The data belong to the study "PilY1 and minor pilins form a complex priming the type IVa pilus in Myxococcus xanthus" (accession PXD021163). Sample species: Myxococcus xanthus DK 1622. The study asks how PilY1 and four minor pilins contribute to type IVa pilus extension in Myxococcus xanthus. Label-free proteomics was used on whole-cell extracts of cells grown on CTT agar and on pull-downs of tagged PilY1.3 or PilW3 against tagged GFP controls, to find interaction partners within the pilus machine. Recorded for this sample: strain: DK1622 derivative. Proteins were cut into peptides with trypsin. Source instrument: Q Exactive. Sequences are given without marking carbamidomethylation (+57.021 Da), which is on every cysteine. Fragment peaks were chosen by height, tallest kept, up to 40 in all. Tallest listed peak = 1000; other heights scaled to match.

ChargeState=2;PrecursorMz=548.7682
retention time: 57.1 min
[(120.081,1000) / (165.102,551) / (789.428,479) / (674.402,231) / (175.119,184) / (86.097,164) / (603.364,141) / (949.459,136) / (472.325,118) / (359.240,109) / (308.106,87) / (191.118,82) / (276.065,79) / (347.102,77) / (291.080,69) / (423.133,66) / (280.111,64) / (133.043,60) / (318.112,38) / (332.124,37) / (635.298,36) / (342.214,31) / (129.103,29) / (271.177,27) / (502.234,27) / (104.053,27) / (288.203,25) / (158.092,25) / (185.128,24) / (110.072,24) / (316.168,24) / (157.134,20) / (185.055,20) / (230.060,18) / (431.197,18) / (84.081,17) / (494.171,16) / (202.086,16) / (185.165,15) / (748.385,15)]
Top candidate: FCDAMIAIR (prob. 99%)
Modifications: only the fixed ones
Monoisotopic mass: 1095.5205 Da
Precursor mass error: +1.2 ppm
Matched intensity: 77%
Precursor neutral mass: 1095.522 Da
What each peak is: 120.081 = F immonium, 789.428 = y7, 674.402 = y6, 175.119 = y1, 86.097 = L/I immonium, 603.364 = y5, 949.459 = y8, 472.325 = y4, 359.240 = y3, 308.106 = b2, 276.065 = int(CD), 347.102 = int(CDA), 423.133 = b3, 280.111 = a2, 133.043 = C(cam) immonium, 318.112 = int(DAM), 342.214 = y3-NH3, 271.177 = y2-NH3, 104.053 = M immonium, 288.203 = y2, 158.092 = y1-NH3, 185.128 = int(IA), 316.168 = int(AMI), 157.134 = int(IA-CO), 431.197 = int(DAMI), 494.171 = b4